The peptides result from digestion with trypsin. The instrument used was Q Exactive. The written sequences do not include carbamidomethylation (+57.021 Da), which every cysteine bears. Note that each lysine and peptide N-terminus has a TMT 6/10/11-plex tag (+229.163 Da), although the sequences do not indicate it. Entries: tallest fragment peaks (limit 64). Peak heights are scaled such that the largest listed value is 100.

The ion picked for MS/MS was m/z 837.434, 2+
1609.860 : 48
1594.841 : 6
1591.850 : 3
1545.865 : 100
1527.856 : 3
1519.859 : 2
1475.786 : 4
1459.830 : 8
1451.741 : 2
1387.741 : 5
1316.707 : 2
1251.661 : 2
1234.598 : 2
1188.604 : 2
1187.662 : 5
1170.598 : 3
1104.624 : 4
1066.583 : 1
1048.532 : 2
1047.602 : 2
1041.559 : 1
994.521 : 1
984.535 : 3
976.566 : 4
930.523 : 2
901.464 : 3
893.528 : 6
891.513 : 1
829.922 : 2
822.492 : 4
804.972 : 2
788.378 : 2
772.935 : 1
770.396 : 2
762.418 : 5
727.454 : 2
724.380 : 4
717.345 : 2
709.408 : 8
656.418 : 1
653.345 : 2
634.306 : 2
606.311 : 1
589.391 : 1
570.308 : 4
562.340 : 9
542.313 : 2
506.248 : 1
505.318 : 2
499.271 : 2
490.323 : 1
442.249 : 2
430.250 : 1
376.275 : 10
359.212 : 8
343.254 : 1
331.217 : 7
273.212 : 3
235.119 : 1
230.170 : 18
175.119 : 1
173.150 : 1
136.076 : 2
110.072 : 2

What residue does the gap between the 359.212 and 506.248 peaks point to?
The difference is 147.036, which corresponds to methionine (M) with oxidation, residue mass 147.035.

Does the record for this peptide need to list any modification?
Yes, the peptide has oxidation on M2 and oxidation on M5.

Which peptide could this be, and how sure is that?
1. EM[+15.9949]GAM[+15.9949]ALFGEK [99%]

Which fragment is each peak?
230.170 is cleaved tag, 331.217 is a1, 359.212 is b1, 376.275 is y1, 442.249 is b2-CH4SO, 499.271 is b3-CH4SO, 505.318 is y2, 506.248 is b2, 562.340 is y3, 570.308 is b4-CH4SO, 606.311 is a4, 634.306 is b4, 709.408 is y4, 717.345 is b5-CH4SO, 788.378 is b6-CH4SO, 822.492 is y5, 893.528 is y6, 901.464 is b7-CH4SO, 976.566 is y7-CH4SO, 1047.602 is y8-CH4SO, 1048.532 is b8-CH4SO, 1104.624 is y9-CH4SO, 1234.598 is b10-CH4SO, 1251.661 is y10-CH4SO

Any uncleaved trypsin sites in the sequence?
Zero.

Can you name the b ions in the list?
b1, b2 and b4.

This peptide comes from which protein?
Alanine--tRNA ligase (alaS, P67010), residues 639 to 649.

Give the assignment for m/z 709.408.
m/z 709.408, ion y4, the last 4 residues (FGEK), charge 1+.